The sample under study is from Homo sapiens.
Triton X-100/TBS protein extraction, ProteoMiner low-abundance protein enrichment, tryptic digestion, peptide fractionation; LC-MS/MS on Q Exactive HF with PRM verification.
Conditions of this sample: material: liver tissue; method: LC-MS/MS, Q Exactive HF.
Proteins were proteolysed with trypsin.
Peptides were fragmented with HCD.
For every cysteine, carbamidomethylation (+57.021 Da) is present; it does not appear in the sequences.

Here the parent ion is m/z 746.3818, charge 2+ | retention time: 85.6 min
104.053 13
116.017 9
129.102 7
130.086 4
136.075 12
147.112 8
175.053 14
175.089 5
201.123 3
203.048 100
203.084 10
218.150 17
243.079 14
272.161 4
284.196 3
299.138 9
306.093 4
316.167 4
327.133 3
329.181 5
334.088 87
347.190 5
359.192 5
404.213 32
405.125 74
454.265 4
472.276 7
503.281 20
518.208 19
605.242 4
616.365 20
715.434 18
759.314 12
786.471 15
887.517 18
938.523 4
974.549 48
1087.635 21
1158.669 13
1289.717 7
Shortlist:
* [+42.0106]-CMALSTAVLVGEAK: very strong
Modified residues: acetylation on the N-terminus | Elemental formula: C63H110N16O21S2 | Calculated monoisotopic mass: 1490.7473 Da | Mass error: +1.2 ppm | Protein match: Methylmalonate-semialdehyde/malonate-semialdehyde dehydrogenase [acylating], mitochondrial (ALDH6A1, Q02252) | Location: 317-330 | Organism: Homo sapiens | Neutral mass: 1490.749 Da
Matched peaks: y(1)+ at 147.112 | y(2)+ at 218.150 | y(3)+ at 347.190 | y(4)+ at 404.213 | y(5)+ at 503.281 | y(6)+ at 616.365 | y(7)+ at 715.434 | y(8)+ at 786.471 | y(9)+ at 887.517 | y(10)+ at 974.549 | y(11)+ at 1087.635 | y(12)+ at 1158.669 | y(13)+ at 1289.717 | b(1)+ at 203.048 | b(2)+ at 334.088 | b(3)+ at 405.125 | b(4)+ at 518.208 | b(5)+ at 605.242 | y(1)-H2O+ at 129.102 | y(1)-NH3+ at 130.086 | y(2)-NH3+ at 201.123 | y(3)-H2O+ at 329.181 | b(7)-H2O+ at 759.314 | a(1)+ at 175.053 | a(2)+ at 306.093 | int. MA-CO at 175.089 | int. MA at 203.084 | int. ALS at 272.161 | int. AVL at 284.196 | int. MAL at 316.167 | int. STAV at 359.192 | imm M at 104.053